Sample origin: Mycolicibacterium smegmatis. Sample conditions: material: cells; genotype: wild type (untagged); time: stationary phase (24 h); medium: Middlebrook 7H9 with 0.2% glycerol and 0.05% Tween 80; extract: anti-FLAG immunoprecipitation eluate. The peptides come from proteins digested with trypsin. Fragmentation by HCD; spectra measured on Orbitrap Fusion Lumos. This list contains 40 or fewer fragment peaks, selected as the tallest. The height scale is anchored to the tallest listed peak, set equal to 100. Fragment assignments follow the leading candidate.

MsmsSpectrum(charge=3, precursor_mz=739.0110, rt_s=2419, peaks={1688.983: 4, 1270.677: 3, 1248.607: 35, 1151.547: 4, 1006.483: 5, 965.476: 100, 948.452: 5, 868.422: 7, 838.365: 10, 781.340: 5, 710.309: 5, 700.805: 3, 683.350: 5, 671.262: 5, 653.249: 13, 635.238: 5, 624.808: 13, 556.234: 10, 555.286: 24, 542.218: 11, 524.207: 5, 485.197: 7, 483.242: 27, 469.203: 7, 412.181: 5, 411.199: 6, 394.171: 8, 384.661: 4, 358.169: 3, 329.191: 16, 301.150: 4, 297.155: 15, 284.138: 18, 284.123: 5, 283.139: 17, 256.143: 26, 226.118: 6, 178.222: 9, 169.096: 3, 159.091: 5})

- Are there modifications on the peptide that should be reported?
  Yes. Present: acetylation on the N-terminus.

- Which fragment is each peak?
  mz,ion
329.191,y3 +PGR
555.286,y5 +PE
683.350,y6 +Q
868.422,y8 +GQ
965.476,y9 +P
483.242,y9++
1151.547,y10 +W
1248.607,y11 +P
624.808,y11++
284.123,b3 +(ac)-SGP
412.181,b4 +Q
469.203,b5 +G
556.234,b6 +S
671.262,b7 +D
948.452,y9-NH3
394.171,b4-H2O
653.249,b7-H2O
169.096,int(PA)
226.118,int(PQ)
256.143,int(PW-CO)
283.139,int(GPQ)
284.138,int(PW)
297.155,int(PAQ)
411.199,int(PGQQ)
485.197,int(PQGSD)
159.091,imm W

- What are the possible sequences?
  (ac)-SGPQGSDPAQPWPGQQPEPGR [0.99]

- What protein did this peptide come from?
  DUF4333 domain-containing protein (MSMEG_3884, A0QZ37), residues 16 to 36; the same sequence is also encoded elsewhere (other genes: 1).

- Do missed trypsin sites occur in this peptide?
  Missed cleavages: none.

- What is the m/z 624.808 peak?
  m/z 624.808 is due to y11++, that is, the last 11 residues (PWPGQQPEPGR), charge 2+.

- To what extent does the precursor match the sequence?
  We calculate m/z 739.0103, so the error is +1.0 ppm.